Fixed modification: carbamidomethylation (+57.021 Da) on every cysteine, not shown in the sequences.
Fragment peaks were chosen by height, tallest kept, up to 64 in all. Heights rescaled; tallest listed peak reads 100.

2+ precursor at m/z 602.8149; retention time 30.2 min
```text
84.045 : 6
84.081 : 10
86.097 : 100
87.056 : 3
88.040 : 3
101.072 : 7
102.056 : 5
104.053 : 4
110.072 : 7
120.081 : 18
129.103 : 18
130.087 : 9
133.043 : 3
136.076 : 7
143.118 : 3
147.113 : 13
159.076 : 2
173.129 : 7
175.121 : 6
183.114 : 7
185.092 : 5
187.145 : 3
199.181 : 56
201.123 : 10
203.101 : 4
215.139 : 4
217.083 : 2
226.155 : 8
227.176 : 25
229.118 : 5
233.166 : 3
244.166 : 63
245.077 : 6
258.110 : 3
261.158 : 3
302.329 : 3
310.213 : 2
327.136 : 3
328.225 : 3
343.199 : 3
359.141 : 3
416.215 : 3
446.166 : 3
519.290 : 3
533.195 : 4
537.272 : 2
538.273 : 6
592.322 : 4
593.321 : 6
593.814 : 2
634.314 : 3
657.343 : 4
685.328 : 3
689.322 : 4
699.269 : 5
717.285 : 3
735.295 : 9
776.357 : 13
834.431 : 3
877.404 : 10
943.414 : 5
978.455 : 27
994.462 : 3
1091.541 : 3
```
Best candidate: LLTTSSWGDPK
Est. probability: 0.99
Also possible: none in contention
Mass error: +1.4 ppm | Bonds covered: 8 of 10 | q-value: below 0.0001 | Observed mass: 1203.615 Da
Interpreted peaks: Imm-K-17 (84.081); Imm-L/I (86.097); Imm-D (88.040); y(1)-18 (129.103); y(1)-17 (130.087); y(1) (147.113); int(TT-18) (185.092); int(LT-28) (187.145); a(2) (199.181); int(TT) (203.101); int(LT) (215.139); y(2)-18 (226.155); b(2) (227.176); y(2) (244.166); b(3)-18 (310.213); b(3) (328.225); y(4) (416.215); int(SWGD) (446.166); y(10)-18^2+ (537.272); precursor-18^2+ (593.814); y(6) (689.322); y(7) (776.357); y(8) (877.404); y(9) (978.455); y(10) (1091.541)

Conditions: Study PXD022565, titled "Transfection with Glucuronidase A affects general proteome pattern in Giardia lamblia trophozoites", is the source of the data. The sample comes from Giardia duodenalis assemblage B. Sample conditions: strain: WBC6; material: trophozoites; genotype: wild type (untransfected); medium: modified TYI-S-33. The enzyme used for digestion was trypsin. The measurements used Q Exactive HF as the mass spectrometer and HCD for fragmentation.